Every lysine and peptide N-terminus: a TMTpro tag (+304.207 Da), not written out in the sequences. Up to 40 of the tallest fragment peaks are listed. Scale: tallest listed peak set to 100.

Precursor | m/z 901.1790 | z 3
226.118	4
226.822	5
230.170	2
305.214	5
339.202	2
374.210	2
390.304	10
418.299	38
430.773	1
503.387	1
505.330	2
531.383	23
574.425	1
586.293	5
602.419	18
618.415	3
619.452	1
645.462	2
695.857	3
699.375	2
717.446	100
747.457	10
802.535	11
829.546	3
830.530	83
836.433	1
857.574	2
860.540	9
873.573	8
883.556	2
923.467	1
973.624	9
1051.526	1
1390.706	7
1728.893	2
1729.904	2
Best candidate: SLIELLPQLPLEQSHLPDAQR, probability 90%
Mods: only the fixed ones
Chemical formula: C115[13C]7H202N30[15N]2O36
Cleavages seen: 12 of 20
Stretches of unproven order: S1-L2, P7-L9, P10-E12, P17-D18, A19-R21
Identified fragments: 747.457 is b4, 860.540 is b5, 973.624 is b6, 1390.706 is y12, 586.293 is y5, 305.214 is whole tag, 618.415 is b3, 695.857 is y12²⁺, 505.330 is b2, 374.210 is y3, 1729.904 is y15 iso1, 699.375 is y6, 1728.893 is y15, 923.467 is y8, 836.433 is y7, 1051.526 is y9

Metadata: Enzyme used for proteolysis: trypsin. Run on Orbitrap Fusion Lumos.